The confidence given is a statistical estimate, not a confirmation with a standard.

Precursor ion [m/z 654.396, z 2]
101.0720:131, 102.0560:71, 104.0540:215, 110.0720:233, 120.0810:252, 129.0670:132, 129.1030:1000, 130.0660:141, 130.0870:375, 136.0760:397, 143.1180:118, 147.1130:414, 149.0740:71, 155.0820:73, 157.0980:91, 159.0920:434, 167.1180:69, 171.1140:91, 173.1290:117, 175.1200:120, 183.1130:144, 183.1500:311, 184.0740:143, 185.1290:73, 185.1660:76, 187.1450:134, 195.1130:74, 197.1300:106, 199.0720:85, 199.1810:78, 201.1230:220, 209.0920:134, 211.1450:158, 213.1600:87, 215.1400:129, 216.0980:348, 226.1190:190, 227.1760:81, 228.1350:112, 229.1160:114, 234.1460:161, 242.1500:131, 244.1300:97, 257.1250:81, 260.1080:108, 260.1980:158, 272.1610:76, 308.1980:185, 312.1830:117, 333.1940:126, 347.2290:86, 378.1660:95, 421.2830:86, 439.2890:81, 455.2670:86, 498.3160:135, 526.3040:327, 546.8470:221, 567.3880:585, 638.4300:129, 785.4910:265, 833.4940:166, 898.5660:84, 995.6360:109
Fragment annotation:
| m/z | ion |
|---|---|
| 147.1130 | y1 |
| 260.1980 | y2 |
| 567.3880 | y5 |
| 638.4300 | y6 |
| 785.4910 | y7 |
| 898.5660 | y8 |
| 995.6360 | y9 |
| 498.3160 | y9²⁺ |
| 546.8470 | y10²⁺ |
| 216.0980 | b2 |
| 129.1030 | y1-H2O |
| 130.0870 | y1-NH3 |
| 199.0720 | b2-NH3 |
| 308.1980 | internal PPI |
| 421.2830 | internal PPIL |
| 455.2670 | internal PPIF |
| 526.3040 | internal PPIFA |
| 120.0810 | imm F |
Peptide call: TNPPIFAPPILK
Posterior probability: 90%
PTMs: none
Molecular formula: C64H102N14O15
Calculated mass: 1306.7649 Da
Intensity explained: 44%
Bond coverage: 8 of 11
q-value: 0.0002
Protein: Glutathione S-transferase (NCU04676, Q1K6E9)
Protein's organism: Neurospora crassa

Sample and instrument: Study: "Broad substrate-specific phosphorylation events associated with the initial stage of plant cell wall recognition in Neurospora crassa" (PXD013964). Origin (species): Neurospora crassa. Conditions of this sample: strain: FGSC 2489; genotype: wild type; medium: Vogel's salts, pre-grown on 2% sucrose; treatment: cellobiose; dose: 0.5%; time: 2 minute. Cleavage enzyme: trypsin. MS instrument: Q Exactive.